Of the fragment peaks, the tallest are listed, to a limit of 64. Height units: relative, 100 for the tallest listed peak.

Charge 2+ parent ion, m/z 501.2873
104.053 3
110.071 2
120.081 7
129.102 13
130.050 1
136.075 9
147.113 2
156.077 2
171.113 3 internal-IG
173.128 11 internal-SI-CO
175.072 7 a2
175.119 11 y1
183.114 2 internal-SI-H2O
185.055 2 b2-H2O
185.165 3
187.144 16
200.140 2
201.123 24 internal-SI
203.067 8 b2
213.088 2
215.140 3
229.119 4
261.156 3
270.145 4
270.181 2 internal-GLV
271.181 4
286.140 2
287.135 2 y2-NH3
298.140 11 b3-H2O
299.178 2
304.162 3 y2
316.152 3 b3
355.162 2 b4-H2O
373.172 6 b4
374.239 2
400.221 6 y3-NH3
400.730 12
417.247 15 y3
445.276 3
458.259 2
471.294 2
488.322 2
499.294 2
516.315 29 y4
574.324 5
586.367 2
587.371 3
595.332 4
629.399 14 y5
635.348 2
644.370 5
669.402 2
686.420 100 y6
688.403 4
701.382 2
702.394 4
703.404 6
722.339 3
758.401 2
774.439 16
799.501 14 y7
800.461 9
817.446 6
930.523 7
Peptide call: DSIGLVIER
Est. probability: 99%
Monoisotopic mass: 1000.5553 Da; Matched intensity: 59%; Bonds covered: 7 of 8; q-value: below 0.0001; Protein match: 3-hydroxyanthranilate 3,4-dioxygenase (nbaC, F0RFK7)
Probably mixed in: DLSLEALNK/2 at m/z 501.78, with 147.113 is y1, 229.119 is b2, 261.156 is y2, 374.239 is y3, 445.276 is y4, 574.324 is y5, 774.439 is y7

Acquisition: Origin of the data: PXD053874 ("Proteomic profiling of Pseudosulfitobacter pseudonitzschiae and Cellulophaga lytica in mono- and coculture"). Species in the dataset: Cellulophaga lytica and Pseudosulfitobacter pseudonitzschiae. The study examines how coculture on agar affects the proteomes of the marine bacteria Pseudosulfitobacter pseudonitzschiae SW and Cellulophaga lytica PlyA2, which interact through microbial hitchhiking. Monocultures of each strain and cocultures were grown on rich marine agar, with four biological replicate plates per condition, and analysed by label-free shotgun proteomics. Experimental condition: material: cells from agar colonies; medium: RMAR agar (1.2% agar). The enzyme used for digestion was trypsin. The fragmentation method was HCD, and the measurements were made on Orbitrap Exploris 480.